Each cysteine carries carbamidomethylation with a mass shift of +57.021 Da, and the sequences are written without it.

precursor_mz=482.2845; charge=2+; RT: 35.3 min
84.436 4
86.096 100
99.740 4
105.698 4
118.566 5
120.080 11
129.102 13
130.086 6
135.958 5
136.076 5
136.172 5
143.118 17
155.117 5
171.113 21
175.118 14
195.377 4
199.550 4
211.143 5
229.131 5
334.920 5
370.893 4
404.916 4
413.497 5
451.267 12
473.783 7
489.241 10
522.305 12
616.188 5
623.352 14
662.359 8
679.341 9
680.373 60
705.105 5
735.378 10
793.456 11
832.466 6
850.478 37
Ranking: {"LGLGTAYIR": "99%"}
PTMs: none
Mass error: -0.5 ppm
Intensity explained: 68%
Backbone bonds with an ion: 7 of 8
Neutral mass: 962.554 Da
Assigned peaks:
86.096  imm. L/I
136.076  imm. Y
143.118  a2+
171.113  b2+
175.118  y1+
451.267  y3+
522.305  y4+
623.352  y5+
662.359  y6-H2O+
680.373  y6+
793.456  y7+
832.466  y8-H2O+
850.478  y8+

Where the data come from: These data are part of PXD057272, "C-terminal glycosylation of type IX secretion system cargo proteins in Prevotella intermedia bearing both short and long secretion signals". The material is from Prevotella intermedia ATCC 25611 = DSM 20706. Recorded for this sample: strain: ATCC 25611; medium: brain-heart infusion and tryptic soy broth with hemin, vitamin K and cysteine; time: 24 h growth. Proteins were digested with trypsin. Mass spectrometer used: Orbitrap Fusion Lumos.